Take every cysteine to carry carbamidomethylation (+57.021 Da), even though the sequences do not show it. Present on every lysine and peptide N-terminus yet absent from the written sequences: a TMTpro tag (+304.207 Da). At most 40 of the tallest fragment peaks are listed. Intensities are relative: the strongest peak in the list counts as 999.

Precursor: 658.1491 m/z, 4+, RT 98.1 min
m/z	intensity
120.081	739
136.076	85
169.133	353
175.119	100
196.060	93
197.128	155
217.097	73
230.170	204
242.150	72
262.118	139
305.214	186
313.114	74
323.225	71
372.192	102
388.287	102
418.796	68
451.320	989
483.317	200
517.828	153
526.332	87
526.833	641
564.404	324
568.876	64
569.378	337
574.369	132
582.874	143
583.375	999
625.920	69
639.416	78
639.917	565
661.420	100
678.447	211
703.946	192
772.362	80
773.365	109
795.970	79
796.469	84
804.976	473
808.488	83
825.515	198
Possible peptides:
1. KVESIIQSDPVFNLK 99%
PTMs: only the fixed ones | Chemical formula: C102[13C]21H204N22[15N]6O33 | Theoretical neutral mass: 2628.5672 Da | Matched intensity: 79% | Bond coverage: 11 of 14 | Organism: Rattus norvegicus | Neutral mass: 2628.567 Da
Matched peaks: 120.081 is Imm-F | 169.133 is internal PV-CO | 197.128 is internal PV | 242.150 is internal IQ | 262.118 is internal FN | 305.214 is whole tag | 418.796 is b2(2+) | 451.320 is y1 | 483.317 is b3(2+) | 517.828 is b4-H2O(2+) | 526.833 is b4(2+) | 564.404 is y2 | 574.369 is b5-H2O(2+) | 583.375 is b5(2+) | 639.917 is b6(2+) | 661.420 is y3-NH3 | 678.447 is y3 | 703.946 is b7(2+) | 795.970 is b9-H2O(2+) | 796.469 is b9-NH3(2+) | 804.976 is b9(2+) | 808.488 is y4-NH3 | 825.515 is y4

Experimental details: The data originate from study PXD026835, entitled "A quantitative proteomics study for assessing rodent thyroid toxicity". Sample origin: Rattus norvegicus. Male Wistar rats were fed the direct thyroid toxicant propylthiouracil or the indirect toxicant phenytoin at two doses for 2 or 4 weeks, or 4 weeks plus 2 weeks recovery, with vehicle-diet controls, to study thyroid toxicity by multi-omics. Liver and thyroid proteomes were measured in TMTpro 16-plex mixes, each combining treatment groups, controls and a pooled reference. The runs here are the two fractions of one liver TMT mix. Sample conditions: strain: Wistar (RjHan:WI), male; material: liver; fraction: 2. The protein sample was treated with trypsin for digestion. Run on Q Exactive HF, fragmented with HCD.